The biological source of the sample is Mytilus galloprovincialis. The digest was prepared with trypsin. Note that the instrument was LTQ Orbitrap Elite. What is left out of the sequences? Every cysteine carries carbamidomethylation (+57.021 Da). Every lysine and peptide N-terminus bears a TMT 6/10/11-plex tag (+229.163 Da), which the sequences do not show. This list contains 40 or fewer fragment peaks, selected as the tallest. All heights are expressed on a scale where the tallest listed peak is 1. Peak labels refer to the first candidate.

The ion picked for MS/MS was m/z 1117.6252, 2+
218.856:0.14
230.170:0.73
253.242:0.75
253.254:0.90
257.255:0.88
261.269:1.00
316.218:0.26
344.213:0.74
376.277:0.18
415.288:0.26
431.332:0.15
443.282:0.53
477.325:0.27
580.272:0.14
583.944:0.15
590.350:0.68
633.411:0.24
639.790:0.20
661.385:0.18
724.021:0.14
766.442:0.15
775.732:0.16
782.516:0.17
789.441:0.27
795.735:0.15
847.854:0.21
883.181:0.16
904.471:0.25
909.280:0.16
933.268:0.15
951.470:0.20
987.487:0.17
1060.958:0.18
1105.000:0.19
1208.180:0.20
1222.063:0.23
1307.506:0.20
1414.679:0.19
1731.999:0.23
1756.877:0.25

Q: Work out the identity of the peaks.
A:
- 376.28: y1 +K
- 477.33: y2 +T
- 633.41: y4 +GV
- 344.21: b1 +N
- 443.28: b2 +V
- 590.35: b3 +F
- 661.39: b4 +A
- 789.44: b5 +Q
- 904.47: b6 +D
- 316.22: a1
- 415.29: a2
- 230.17: cleaved tag

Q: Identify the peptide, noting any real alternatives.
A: NVFAQDENIDIIGVTK [0.99]

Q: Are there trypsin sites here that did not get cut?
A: Zero.

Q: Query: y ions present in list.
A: y1, y2 and y4.